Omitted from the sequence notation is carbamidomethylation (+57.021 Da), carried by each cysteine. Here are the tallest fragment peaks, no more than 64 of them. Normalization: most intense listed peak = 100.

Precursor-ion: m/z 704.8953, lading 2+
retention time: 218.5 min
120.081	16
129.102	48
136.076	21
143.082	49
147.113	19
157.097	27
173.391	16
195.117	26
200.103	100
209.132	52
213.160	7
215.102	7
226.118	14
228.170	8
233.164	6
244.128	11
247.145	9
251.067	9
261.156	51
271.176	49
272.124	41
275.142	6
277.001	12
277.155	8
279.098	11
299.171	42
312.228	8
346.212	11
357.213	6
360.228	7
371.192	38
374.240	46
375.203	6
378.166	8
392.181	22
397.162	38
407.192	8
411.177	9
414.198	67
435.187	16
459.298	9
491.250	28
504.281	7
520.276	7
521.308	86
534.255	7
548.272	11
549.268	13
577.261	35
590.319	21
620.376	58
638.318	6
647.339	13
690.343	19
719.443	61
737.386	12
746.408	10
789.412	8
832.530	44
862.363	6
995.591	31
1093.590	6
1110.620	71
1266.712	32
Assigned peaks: y1 147.113; y2 261.156; y3 374.240; y4 521.308; y5 620.376; y6 719.443; y6++ 360.228; y7 832.530; y8 995.591; y9 1110.620; y11 1266.712; b1 143.082; b2 200.103; b3 299.171; b4 414.198; b5 577.261; b6 690.343; b7 789.412; y1-H2O 129.102; y2-NH3 244.128; y3-NH3 357.213; y4-NH3 504.281; y9-NH3 1093.590; a3 271.176; a5 549.268; internal-GV 157.097; internal-IV 213.160; internal-VD 215.102; internal-VF 247.145; internal-GVD 272.124; internal-YI 277.155; internal-DY 279.098; internal-IVV 312.228; internal-VVF 346.212; internal-FLN 375.203; internal-VDY 378.166; internal-DYI 392.181; internal-GVDY 435.187; internal-IVVF 459.298; internal-VDYI 491.250; imm(F) 120.081; imm(Y) 136.076
Sequence: (carb)-VGVDYIVVFLNK
Confidence: high
Formula: C67H105N15O18 | Calculated monoisotopic mass: 1407.7762 Da | Mass error: -0.1 ppm | Cleavages seen: 11 of 11 | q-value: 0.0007 | Neutral mass: 1407.776 Da

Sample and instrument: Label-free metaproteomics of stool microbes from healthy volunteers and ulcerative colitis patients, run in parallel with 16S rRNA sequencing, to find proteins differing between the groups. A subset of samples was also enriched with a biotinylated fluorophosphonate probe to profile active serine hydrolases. Recorded for this sample: organism: human gut microbiota; material: fecal microbes (stool). Digestion was done with trypsin. The instrument was Orbitrap Fusion, and the fragmentation method was HCD.